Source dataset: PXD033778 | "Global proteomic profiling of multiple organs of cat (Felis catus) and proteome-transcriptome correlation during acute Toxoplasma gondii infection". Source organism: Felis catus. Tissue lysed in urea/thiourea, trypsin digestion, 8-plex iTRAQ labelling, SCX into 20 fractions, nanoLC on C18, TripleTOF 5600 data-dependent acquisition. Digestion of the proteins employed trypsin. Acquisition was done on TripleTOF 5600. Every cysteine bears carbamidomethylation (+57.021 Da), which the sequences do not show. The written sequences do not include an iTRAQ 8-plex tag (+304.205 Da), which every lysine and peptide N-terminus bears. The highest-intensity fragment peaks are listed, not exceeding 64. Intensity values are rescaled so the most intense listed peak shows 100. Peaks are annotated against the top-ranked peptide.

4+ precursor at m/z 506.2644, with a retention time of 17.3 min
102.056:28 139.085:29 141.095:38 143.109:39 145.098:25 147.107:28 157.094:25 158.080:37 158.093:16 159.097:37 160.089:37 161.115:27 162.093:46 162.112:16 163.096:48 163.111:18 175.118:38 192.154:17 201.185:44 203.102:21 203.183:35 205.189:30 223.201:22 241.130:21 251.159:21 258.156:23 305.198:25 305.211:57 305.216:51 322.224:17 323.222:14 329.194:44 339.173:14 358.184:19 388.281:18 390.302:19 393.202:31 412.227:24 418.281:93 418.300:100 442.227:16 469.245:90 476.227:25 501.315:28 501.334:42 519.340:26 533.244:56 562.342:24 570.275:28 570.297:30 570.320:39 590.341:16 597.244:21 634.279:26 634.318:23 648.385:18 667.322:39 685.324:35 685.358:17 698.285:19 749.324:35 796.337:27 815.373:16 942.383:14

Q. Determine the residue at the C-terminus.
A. Arginine (R)

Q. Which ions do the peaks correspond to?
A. 158.093 [y1-NH3], 175.118 [y1], 258.156 [y2-CH4SO], 305.211 [tag ion], 329.194 [y3-CH4SO], 390.302 [a1], 418.300 [b1], 476.227 [y4-CH4SO], 501.334 [b2-H2O], 519.340 [b2], 533.244 [y5-CH4SO], 597.244 [y5], 648.385 [b3], 698.285 [y6], 749.324 [y7-CH4SO], 942.383 [y8]

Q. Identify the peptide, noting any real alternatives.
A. LTEKEDTGM(ox)AM(ox)R
Confidence: 0.99
Other candidates: -

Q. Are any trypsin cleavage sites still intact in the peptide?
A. 1: after K4.

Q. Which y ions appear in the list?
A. y1, y5, y6 and y8.

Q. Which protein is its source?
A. Protein-glutamine gamma-glutamyltransferase 2 (TGM2, A0ABI7XYT1), residues 554 to 565.